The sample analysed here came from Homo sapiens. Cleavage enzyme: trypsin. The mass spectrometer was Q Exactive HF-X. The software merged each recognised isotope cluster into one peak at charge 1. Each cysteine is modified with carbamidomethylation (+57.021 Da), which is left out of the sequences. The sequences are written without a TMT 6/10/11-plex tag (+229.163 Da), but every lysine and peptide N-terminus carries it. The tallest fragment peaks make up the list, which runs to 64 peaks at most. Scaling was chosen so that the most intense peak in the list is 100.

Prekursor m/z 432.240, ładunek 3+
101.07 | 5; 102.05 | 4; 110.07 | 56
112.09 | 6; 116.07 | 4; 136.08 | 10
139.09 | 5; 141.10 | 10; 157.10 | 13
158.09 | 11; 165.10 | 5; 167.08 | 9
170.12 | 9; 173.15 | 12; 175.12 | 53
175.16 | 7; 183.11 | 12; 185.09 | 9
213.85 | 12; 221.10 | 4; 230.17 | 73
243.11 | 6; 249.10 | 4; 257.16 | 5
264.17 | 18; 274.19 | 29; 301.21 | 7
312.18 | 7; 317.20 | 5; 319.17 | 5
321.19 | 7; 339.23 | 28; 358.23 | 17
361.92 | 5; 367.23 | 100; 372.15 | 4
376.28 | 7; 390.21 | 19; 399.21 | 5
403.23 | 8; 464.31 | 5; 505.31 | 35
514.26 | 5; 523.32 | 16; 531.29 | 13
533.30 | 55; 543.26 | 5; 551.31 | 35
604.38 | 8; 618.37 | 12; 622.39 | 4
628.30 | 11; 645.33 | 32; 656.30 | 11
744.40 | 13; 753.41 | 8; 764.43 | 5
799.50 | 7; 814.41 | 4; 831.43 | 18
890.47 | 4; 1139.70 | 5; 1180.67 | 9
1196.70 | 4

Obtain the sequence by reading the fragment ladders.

Converting the precursor at m/z 432.240 (3+) to neutral mass gives 1293.698 Da.

y ladder as read from the C-terminus, with water plus a proton (19.018) as the base:
y1 175.12: +156.10 = R
y2 274.19: +99.07 = V
y3 403.23: +129.04 = E
y4 531.29: +128.06 = Q
y5 645.33: +114.04 = N
y6 744.40: +99.07 = V
y7 831.43: +87.03 = S
Final y -> MH+: 463.28 = tentatively A + Y, or F + S, or H + P, after taking off the terminal +229.16, order unknown

b ladder from the N-terminus, baseline proton = 1.007:
b1 367.23: +366.22 = H with the terminal +229.16
b3 551.31: +184.08 = tentatively P + S, order unknown
b5 764.43: +213.12 = tentatively G + R, or N + V, order unknown

From b 367.23, y 831.43 and the neutral mass: 97.05 = P

The peptide assignment is HPSVNQEVR, for which the calculated mass is 1293.699 Da.

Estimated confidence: 0.99
Fragment assignments: imm. Q at 101.07; imm. E at 102.05; imm. H at 110.07; imm. R-NH3 at 112.09; int(PS-CO) at 157.10; y1-NH3 at 158.09; int(PS-H2O) at 167.08; y1 at 175.12; int(PS) at 185.09; tag ion at 230.17; int(NQ) at 243.11; y2-NH3 at 257.16; y2 at 274.19; a1 at 339.23; b1 at 367.23; int(NQE) at 372.15; y3 at 403.23; y4-NH3 at 514.26; a3 at 523.32; y4 at 531.29; b3-H2O at 533.30; b3 at 551.31; y5-NH3 at 628.30; y5 at 645.33; y6 at 744.40; b5 at 764.43; y7-NH3 at 814.41; y7 at 831.43